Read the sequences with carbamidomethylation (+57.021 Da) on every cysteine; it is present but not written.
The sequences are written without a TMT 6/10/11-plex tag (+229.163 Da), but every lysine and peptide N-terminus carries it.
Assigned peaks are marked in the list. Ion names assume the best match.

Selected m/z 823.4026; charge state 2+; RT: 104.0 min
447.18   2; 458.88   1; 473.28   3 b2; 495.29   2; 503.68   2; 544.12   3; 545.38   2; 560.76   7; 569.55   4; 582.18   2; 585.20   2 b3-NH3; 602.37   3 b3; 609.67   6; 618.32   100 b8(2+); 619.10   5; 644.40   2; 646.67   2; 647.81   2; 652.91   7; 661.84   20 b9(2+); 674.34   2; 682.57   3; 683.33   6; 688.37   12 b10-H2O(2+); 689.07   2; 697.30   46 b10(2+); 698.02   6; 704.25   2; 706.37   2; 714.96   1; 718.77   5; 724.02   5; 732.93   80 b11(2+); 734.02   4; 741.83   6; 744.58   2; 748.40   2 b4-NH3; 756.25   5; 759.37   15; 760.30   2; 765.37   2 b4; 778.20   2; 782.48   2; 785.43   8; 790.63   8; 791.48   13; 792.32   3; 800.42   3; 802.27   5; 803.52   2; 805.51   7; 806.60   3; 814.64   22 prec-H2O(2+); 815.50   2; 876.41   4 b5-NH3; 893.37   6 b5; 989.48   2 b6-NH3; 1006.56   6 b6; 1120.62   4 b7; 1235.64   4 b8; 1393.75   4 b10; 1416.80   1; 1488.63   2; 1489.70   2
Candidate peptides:
- SREYQLNDSAAY [99%]
Modifications: only the fixed ones | Error: -2.4 ppm | Intensity explained: 65% | Bond coverage: 10 of 11 | Observed mass: 1644.791 Da | Specificity: one end was not made by the enzyme

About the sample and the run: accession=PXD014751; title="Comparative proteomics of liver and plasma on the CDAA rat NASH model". The sample is from Rattus norvegicus. The protein sample was treated with trypsin for digestion. Fragmentation: CID; instrument: Orbitrap Fusion Lumos. MS2 resolution: low (0.5 m/z tolerance).